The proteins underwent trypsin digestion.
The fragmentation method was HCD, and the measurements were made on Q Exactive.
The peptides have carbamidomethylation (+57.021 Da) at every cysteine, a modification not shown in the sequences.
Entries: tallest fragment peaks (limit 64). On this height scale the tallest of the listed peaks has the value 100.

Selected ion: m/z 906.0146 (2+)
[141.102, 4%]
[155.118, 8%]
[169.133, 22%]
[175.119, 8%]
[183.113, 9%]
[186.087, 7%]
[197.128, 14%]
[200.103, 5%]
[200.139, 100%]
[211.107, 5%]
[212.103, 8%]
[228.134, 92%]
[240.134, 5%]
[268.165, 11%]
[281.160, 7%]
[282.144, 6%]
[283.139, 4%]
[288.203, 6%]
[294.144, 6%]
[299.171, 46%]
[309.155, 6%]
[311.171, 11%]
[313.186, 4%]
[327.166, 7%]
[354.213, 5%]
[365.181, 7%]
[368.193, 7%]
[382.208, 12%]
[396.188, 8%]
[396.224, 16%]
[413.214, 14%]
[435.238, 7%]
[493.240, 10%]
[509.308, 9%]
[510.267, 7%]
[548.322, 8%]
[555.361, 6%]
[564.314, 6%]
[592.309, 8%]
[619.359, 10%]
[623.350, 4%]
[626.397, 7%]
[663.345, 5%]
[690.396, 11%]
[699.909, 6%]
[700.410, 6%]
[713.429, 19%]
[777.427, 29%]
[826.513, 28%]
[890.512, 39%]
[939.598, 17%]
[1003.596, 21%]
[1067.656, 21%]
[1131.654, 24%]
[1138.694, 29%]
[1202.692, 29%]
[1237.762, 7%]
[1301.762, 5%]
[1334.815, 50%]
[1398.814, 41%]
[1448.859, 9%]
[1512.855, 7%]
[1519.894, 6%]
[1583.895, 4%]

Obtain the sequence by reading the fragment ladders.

Taking the precursor at m/z 906.0146 with its charge of 2+, we get a neutral mass of 1810.015 Da.

The y series goes from the C-terminus, and its starting value is water plus a proton (19.018):
y1 175.119: +156.101 = R
y2 288.203: +113.084 = L/I
y3 435.238: +147.035 = M(+15.99)
y4 548.322: +113.084 = L/I
y5 619.359: +71.037 = A
y6 690.396: +71.037 = A
y7 777.427: +87.031 = S
y8 890.512: +113.085 = L/I
y9 1003.596: +113.084 = L/I
y10 1131.654: +128.058 = Q
y11 1202.692: +71.038 = A
y12 1301.762: +99.070 = V
y13 1398.814: +97.052 = P
y14 1512.855: +114.041 = N
y15 1583.895: +71.040 = A
From the final y ion to the full peptide (MH+): 227.13 = a mass that would fit A + R, or L/I + N, or Q + V

Reading the b ions from the N-terminus, with a proton (1.007) as the start:
b2 228.134: +227.127 = a mass that would fit A + R, or L/I + N, or Q + V
b3 299.171: +71.037 = A
b4 413.214: +114.043 = N
b5 510.267: +97.053 = P

The steps fix [227.127]ANPVAQLLSAALM(ox)LR, where a mass stands for residues that they leave open. L = Leu or Ile.

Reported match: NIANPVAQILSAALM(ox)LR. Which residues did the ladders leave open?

The gap of 227.127 is NI, calculated 227.127.
Peptide mass: 1810.013 Da (calculated).

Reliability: very strong
Assigned peaks:
ion	m/z
int(PV-CO)	169.13
y1	175.12
int(AN)	186.09
int(PV)	197.13
int(AQ)	200.10
a2	200.14
b2-NH3	211.11
int(NP)	212.10
b2	228.13
int(PVA)	268.17
b3-H2O	281.16
b3-NH3	282.14
int(ANP)	283.14
y2	288.20
b3	299.17
int(NPV)	311.17
int(AQI)	313.19
int(ANPV)	382.21
b4-NH3	396.19
int(IANP)	396.22
b4	413.21
y3	435.24
b5-NH3	493.24
int(PVAQI)	509.31
b5	510.27
y4	548.32
y5-CH4SO	555.36
b6-NH3	592.31
y5	619.36
y6-CH4SO	626.40
b7-NH3	663.35
y6	690.40
y13++	699.91
y13++ isotope	700.41
y7-CH4SO	713.43
y7	777.43
y8-CH4SO	826.51
y8	890.51
y9-CH4SO	939.60
y9	1003.60
y10-CH4SO	1067.66
y10	1131.65
y11-CH4SO	1138.69
y11	1202.69
y12-CH4SO	1237.76
y12	1301.76
y13-CH4SO	1334.82
y13	1398.81
y14-CH4SO	1448.86
y14	1512.86
y15-CH4SO	1519.89
y15	1583.90